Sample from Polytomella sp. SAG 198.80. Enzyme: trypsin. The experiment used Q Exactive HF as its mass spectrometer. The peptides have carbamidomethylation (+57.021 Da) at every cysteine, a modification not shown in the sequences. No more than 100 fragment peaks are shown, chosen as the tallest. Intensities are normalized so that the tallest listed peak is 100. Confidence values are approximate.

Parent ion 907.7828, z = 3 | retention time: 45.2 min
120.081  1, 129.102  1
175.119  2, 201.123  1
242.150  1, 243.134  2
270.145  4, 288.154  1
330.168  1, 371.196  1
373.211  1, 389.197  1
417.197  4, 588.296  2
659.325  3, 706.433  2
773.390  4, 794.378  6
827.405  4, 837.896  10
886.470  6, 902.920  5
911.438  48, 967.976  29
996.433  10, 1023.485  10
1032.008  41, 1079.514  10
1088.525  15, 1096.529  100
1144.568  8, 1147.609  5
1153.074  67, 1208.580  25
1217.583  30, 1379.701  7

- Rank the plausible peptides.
  SSLEIEQIFSATRDEEIQNVQER
Estimated probability: 0.99

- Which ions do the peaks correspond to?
  175.119 -> y1, 773.390 -> y6, 886.470 -> y7, 1144.568 -> y9, 794.378 -> y13++, 837.896 -> y14++, 911.438 -> y15++, 967.976 -> y16++, 1032.008 -> y17++, 1096.529 -> y18++, 1153.074 -> y19++, 1217.583 -> y20++, 288.154 -> b3, 417.197 -> b4, 659.325 -> b6, 902.920 -> y15-NH3++, 1023.485 -> y17-NH3++, 1208.580 -> y20-H2O++, 270.145 -> b3-H2O, 201.123 -> int SL, 242.150 -> int QI, 243.134 -> int LE, 120.081 -> immonium F

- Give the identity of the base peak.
  At m/z 1096.529: y18++, corresponding to the last 18 residues (EQIFSATRDEEIQNVQER), charge 2+.